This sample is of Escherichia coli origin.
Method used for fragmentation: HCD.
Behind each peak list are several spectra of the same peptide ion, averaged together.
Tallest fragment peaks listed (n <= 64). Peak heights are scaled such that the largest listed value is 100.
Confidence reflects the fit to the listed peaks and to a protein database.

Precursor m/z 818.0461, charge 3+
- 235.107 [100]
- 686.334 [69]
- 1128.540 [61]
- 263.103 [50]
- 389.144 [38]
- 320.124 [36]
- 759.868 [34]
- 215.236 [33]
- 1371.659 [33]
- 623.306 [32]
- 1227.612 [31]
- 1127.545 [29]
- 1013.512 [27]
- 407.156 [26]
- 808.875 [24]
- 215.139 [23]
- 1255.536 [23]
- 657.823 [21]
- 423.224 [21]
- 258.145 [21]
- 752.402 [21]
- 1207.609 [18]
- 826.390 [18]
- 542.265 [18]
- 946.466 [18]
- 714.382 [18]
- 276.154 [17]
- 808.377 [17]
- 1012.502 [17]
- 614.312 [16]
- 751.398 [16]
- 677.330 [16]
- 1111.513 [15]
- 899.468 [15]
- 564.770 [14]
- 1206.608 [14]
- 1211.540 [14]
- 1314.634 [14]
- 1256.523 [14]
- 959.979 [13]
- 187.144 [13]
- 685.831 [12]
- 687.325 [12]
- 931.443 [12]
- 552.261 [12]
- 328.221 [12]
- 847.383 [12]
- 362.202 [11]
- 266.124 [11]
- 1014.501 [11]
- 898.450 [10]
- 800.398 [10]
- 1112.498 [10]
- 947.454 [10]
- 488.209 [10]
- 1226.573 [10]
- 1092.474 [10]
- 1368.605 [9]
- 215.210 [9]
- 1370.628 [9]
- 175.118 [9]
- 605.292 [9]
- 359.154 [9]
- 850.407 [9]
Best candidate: KTAIC(cam)GTDVHIYN(deam)WDEWSQK
Probability: 0.90
Mods: carbamidomethylation on C5 and deamidation on N13
Chemical formula: C109H158N28O35S
Calculated mass: 2451.1165 Da
Explained intensity: 9%
Protein: L-threonine 3-dehydrogenase (tdh, P07913)
Taxon: Escherichia coli
Order taken from the database: K1-V9, Y12-D15, E16-W17, S18-K20
Matched peaks:
- 235.107 [100] ?
- 686.334 [69] ?
- 1128.540 [61] ?
- 263.103 [50] ?
- 389.144 [38] ?
- 320.124 [36] ?
- 759.868 [34] ?
- 215.236 [33] ?
- 1371.659 [33] ?
- 623.306 [32] ?
- 1227.612 [31] ?
- 1127.545 [29] ?
- 1013.512 [27] ?
- 407.156 [26] ?
- 808.875 [24] ?
- 215.139 [23] ?
- 1255.536 [23] ?
- 657.823 [21] ?
- 423.224 [21] ?
- 258.145 [21] y2-NH3
- 752.402 [21] ?
- 1207.609 [18] ?
- 826.390 [18] ?
- 542.265 [18] b10++
- 946.466 [18] b9
- 714.382 [18] ?
- 276.154 [17] ?
- 808.377 [17] ?
- 1012.502 [17] ?
- 614.312 [16] ?
- 751.398 [16] ?
- 677.330 [16] y5
- 1111.513 [15] ?
- 899.468 [15] ?
- 564.770 [14] ?
- 1206.608 [14] ?
- 1211.540 [14] ?
- 1314.634 [14] ?
- 1256.523 [14] y9
- 959.979 [13] ?
- 187.144 [13] ?
- 685.831 [12] ?
- 687.325 [12] ?
- 931.443 [12] ?
- 552.261 [12] ?
- 328.221 [12] ?
- 847.383 [12] ?
- 362.202 [11] y3
- 266.124 [11] ?
- 1014.501 [11] ?
- 898.450 [10] ?
- 800.398 [10] ?
- 1112.498 [10] ?
- 947.454 [10] b9 isotope
- 488.209 [10] ?
- 1226.573 [10] precursor++
- 1092.474 [10] ?
- 1368.605 [9] ?
- 215.210 [9] ?
- 1370.628 [9] ?
- 175.118 [9] ?
- 605.292 [9] ?
- 359.154 [9] ?
- 850.407 [9] ?